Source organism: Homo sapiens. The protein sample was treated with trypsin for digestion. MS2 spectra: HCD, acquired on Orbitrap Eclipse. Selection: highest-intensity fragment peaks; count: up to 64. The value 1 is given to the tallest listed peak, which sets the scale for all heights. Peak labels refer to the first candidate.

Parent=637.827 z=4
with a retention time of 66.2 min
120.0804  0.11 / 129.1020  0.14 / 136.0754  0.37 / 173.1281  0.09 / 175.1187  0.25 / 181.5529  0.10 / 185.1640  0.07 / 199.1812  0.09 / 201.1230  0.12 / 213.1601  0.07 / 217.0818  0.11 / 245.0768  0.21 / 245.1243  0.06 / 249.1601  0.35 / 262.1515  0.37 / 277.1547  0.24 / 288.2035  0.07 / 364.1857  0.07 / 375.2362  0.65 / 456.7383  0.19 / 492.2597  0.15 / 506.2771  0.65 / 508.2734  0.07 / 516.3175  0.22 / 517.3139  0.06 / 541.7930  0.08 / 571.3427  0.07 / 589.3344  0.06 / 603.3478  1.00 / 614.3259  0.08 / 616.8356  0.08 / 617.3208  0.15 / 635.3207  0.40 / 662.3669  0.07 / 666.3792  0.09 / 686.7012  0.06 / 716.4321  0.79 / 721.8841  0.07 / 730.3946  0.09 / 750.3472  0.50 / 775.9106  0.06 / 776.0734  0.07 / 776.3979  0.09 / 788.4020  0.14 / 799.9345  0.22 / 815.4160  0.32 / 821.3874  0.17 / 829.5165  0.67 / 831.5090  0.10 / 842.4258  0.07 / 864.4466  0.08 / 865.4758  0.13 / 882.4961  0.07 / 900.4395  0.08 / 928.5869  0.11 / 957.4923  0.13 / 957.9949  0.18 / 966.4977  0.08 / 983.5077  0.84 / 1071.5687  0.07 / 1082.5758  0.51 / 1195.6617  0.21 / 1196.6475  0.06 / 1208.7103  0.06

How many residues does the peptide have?
21 residues long.

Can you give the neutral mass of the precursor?
Mass (neutral) 2547.279 Da, computed as (m/z − 1.00728) × 4.

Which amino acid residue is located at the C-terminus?
Residue: arginine (R).

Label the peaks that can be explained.
506.2771 is y4, 375.2362 is y3, 750.3472 is y6, 635.3207 is y5, 136.0754 is Imm-Y, 262.1515 is y2, 249.1601 is a2, 175.1187 is y1, 277.1547 is b2, 799.9345 is b13++, 957.9949 is b16++ M+1, 821.3874 is y7, 957.4923 is b16++, 865.4758 is b7, 120.0804 is Imm-F, 864.4466 is b14++, 364.1857 is b3, 589.3344 is b5, 245.1243 is y2-NH3

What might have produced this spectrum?
YLSPKYIKMFVLDEADEMLSR (99%)

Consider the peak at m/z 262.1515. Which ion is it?
The peak at m/z 262.1515 is the ion y2, which here means the last 2 residues (SR), charge 1+.